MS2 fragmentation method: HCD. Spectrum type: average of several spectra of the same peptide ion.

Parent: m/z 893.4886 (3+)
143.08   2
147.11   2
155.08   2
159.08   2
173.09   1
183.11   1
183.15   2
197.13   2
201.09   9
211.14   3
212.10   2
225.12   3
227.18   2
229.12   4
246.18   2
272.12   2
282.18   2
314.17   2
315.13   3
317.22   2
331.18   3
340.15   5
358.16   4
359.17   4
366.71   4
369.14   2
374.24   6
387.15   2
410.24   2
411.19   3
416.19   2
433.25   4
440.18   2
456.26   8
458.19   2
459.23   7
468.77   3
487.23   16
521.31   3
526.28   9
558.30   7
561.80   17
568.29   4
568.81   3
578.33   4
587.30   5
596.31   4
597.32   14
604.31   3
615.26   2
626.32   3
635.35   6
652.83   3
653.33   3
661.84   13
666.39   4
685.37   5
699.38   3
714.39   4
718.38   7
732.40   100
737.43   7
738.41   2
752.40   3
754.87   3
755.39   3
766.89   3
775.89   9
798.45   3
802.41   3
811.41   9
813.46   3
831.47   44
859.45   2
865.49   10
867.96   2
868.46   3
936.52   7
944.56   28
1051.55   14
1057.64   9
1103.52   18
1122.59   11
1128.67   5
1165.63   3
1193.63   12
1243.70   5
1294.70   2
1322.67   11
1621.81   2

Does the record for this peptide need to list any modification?
Negative.

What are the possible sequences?
GEIRPLAQADAAELDALIVPGGFGAVK
Reliability: firm, 99%

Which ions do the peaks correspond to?
732.40 (y8); 831.47 (y9); 944.56 (y10); 561.80 (b11^2); 487.23 (int(PGGFGA)); 597.32 (b12^2); 1051.55 (b10); 661.84 (b13^2); 1193.63 (b12); 1322.67 (b13); 1122.59 (b11); 865.49 (b8); 1057.64 (y11); 526.28 (b10^2); 811.41 (b16^2); 201.09 (int(AE)); 775.89 (b15^2); 456.26 (b4); 718.38 (b14^2); 936.52 (b9); 737.43 (b7); 635.35 (y7); 374.24 (y4); 1243.70 (y13); 1128.67 (y12); 340.15 (int(ELD-H2O)); 359.17 (int(PGGF)); 666.39 (b6); 578.33 (y6); 229.12 (int(LD)); 433.25 (b8^2); 596.31 (int(PLAQAD)); 358.16 (int(ELD)); 366.71 (y8^2); 868.46 (b17^2 13C); 211.14 (int(PL)); 521.31 (y5); 802.41 (b16-H2O^2); 653.33 (b13-NH3^2); 468.77 (b9^2); 1165.63 (a12); 315.13 (int(QAD)); 766.89 (b15-H2O^2); 652.83 (b13-H2O^2); 387.15 (int(DAAE)); 272.12 (int(AAE)); 416.19 (int(PGGFG)); 183.15 (int(PL-CO)); 147.11 (y1); 1621.81 (b16); 143.08 (int(AA)); 317.22 (y3); 212.10 (int(PGG)); 410.24 (int(PLAQ)); 282.18 (int(PLA)); 859.45 (b17-NH3^2); 246.18 (y2); 159.08 (a2); 867.96 (b17^2); 227.18 (int(LI)); 314.17 (int(AEL)); 197.13 (int(VP)); 155.08 (int(PG)); 173.09 (int(AE-CO))

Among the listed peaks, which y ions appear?
y1, y2, y3, y4, y5, y6, y7, y8, y9, y10, y11, y12 and y13.

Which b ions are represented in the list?
b4, b6, b7, b8, b9, b10, b11, b12, b13, b14, b15, b16 and b17.

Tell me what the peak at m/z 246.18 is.
The peak at m/z 246.18 is assigned to y2, which represents the last 2 residues (VK), charge 1+.

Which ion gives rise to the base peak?
m/z 732.40, ion y8, the last 8 residues (PGGFGAVK), charge 1+.